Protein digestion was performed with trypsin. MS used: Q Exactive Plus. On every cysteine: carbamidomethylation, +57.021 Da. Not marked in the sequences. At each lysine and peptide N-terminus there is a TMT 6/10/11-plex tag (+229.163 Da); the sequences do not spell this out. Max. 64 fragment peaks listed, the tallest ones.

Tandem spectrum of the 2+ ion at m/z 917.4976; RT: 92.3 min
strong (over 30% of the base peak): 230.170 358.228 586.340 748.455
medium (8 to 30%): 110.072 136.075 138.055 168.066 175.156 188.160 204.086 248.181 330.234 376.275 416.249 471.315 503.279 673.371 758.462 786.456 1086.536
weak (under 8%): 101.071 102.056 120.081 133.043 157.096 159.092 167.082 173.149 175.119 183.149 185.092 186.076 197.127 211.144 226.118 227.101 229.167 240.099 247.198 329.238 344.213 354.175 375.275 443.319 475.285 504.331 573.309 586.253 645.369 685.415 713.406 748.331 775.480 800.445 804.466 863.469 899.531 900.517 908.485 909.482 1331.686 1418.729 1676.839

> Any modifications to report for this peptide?
Modifications to report: none.

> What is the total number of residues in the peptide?
The peptide is 12 residues long.

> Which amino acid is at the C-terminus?
K, that is, lysine.

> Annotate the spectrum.
imm Q = 101.071, imm F = 120.081, imm W = 159.092, whole tag = 230.170, y1 = 376.275, b1 = 416.249, a2 = 475.285, b2 = 503.279, y2 = 504.331, a4 = 685.415, b4 = 713.406, y4 = 748.455, b5 = 800.445, y5 = 863.469, p-H2O++ = 908.485, b8 = 1086.536, y10 = 1331.686, y11 = 1418.729

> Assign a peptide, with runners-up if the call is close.
1) WSPLSGNDPFQK	99%

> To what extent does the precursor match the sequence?
The theoretical m/z is 917.4986, which gives an error of -1.1 ppm.

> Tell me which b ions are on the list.
b1, b2, b4, b5 and b8.

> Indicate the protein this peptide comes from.
Ig-like domain-containing protein (A0A9L0SDG9), residues 193 to 204; number of other genes with the same peptide: 8.

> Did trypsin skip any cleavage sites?
None.